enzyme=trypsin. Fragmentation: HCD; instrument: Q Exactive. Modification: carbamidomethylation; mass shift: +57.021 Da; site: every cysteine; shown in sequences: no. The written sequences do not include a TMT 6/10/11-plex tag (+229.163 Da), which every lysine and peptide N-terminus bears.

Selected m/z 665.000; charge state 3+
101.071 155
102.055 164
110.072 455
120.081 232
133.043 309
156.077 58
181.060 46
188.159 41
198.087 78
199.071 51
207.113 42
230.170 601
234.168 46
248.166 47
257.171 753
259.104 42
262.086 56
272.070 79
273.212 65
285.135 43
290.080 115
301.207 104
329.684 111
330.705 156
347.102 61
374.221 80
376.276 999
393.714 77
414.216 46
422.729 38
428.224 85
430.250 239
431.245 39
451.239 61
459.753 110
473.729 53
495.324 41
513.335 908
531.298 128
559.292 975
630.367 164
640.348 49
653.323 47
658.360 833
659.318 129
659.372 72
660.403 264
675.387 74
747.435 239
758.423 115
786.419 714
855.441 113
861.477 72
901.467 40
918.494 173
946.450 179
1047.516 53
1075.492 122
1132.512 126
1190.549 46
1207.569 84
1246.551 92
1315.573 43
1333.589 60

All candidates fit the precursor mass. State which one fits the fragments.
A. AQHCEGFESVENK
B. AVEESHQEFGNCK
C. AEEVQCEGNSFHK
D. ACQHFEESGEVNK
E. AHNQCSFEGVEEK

C fits best.

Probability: 99%
Fragment annotation: 376.276 y1 | 559.292 b3 | 513.335 y2 | 658.360 b4 | 257.171 y2^2 | 786.419 b5 | 230.170 intact tag | 110.072 imm. H | 133.043 imm. C(cam) | 660.403 y3 | 430.250 b2 | 747.435 y4 | 120.081 imm. F | 946.450 b6 | 918.494 y6 | 630.367 a4 | 102.055 imm. E | 330.705 y3^2 | 101.071 imm. Q | 659.318 p-NH3^3 | 531.298 a3 | 1132.512 b8 | 1075.492 b7 | 758.423 a5 | 290.080 internal CE | 459.753 y6^2 | 301.207 b1 | 1246.551 b9 | 1207.569 y8 | 374.221 y4^2 | 272.070 internal CE-H2O | 861.477 y5 | 273.212 a1 | 451.239 y6-NH3^2 | 347.102 internal CEG | 1333.589 b10 | 262.086 internal CE-CO | 640.348 b4-H2O | 1190.549 y8-NH3 | 1315.573 b10-H2O | 285.135 internal FH | 259.104 internal GNS | 495.324 y2-H2O | 901.467 y6-NH3 | 431.245 y5^2 | 422.729 y5-NH3^2